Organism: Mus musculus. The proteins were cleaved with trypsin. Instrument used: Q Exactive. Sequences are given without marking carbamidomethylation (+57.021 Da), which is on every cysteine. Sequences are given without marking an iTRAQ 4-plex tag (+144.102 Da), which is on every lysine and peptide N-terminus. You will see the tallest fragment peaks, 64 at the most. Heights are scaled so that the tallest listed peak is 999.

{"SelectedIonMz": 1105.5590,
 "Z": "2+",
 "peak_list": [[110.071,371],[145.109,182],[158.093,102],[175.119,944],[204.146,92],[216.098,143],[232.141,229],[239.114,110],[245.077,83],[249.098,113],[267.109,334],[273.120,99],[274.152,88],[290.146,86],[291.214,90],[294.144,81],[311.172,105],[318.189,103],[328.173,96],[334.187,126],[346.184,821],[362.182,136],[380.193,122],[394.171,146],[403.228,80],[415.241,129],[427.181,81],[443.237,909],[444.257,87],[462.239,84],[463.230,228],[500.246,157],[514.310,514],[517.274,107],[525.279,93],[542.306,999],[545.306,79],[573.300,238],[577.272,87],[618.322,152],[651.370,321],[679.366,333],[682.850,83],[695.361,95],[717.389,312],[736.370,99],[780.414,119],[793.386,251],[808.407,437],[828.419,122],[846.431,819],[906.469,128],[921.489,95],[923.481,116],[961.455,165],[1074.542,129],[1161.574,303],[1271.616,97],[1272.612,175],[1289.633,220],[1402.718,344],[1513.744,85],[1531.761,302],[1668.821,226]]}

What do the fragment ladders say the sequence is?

A precursor at m/z 1105.5590 with charge 2+ means a neutral mass of 2209.103 Da.

Reading from the C-terminal end, the y series starts at water plus a proton (19.018):
y1 175.119: +156.101 = R
y2 290.146: +115.027 = D
y3 403.228: +113.082 = L/I
y4 517.274: +114.046 = N
y5 618.322: +101.048 = T
y6 717.389: +99.067 = V
y7 846.431: +129.042 = E
y8 961.455: +115.024 = D
y9 1074.542: +113.087 = L/I
y10 1161.574: +87.032 = S
y11 1289.633: +128.059 = Q
y12 1402.718: +113.085 = L/I
y13 1531.761: +129.043 = E
y14 1668.821: +137.060 = H
End of the y ladder to MH+: 541.29 = an unassigned stretch

Reading the b ions from the N-terminus, with a proton (1.007) as the start:
b1 232.141: +231.134 = S with the terminal +144.10
b2 346.184: +114.043 = N
b3 443.237: +97.053 = P
b4 542.306: +99.069 = V
b5 679.366: +137.060 = H
b6 808.407: +129.041 = E
b7 921.489: +113.082 = L/I

With a calculated mass of 2209.110 Da, SNPVHEIQSLDEVTNLDR is the matched peptide. The masses do not tell L from I, so that choice is not read from the ladders.

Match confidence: 99%
Explained peaks:
m/z 110.071: Imm-H
m/z 145.109: cleaved tag
m/z 158.093: y1-NH3
m/z 175.119: y1
m/z 204.146: a1
m/z 216.098: internal QS
m/z 232.141: b1
m/z 239.114: internal HE-CO
m/z 245.077: internal DE
m/z 249.098: internal HE-H2O
m/z 267.109: internal HE
m/z 273.120: y2-NH3
m/z 290.146: y2
m/z 311.172: internal NPV
m/z 318.189: a2
m/z 328.173: b2-H2O
m/z 334.187: internal PVH
m/z 346.184: b2
m/z 362.182: internal HEI-H2O
m/z 380.193: internal HEI
m/z 403.228: y3
m/z 415.241: a3
m/z 443.237: b3
m/z 463.230: internal PVHE
m/z 500.246: y4-NH3
m/z 514.310: a4
m/z 517.274: y4
m/z 525.279: b4-NH3
m/z 542.306: b4
m/z 618.322: y5
m/z 651.370: a5
m/z 679.366: b5
m/z 682.850: b11++
m/z 717.389: y6
m/z 780.414: a6
m/z 808.407: b6
m/z 828.419: y7-H2O
m/z 846.431: y7
m/z 921.489: b7
m/z 961.455: y8
m/z 1074.542: y9
m/z 1161.574: y10
m/z 1271.616: y11-H2O
m/z 1272.612: y11-NH3
m/z 1289.633: y11
m/z 1402.718: y12
m/z 1513.744: y13-H2O
m/z 1531.761: y13
m/z 1668.821: y14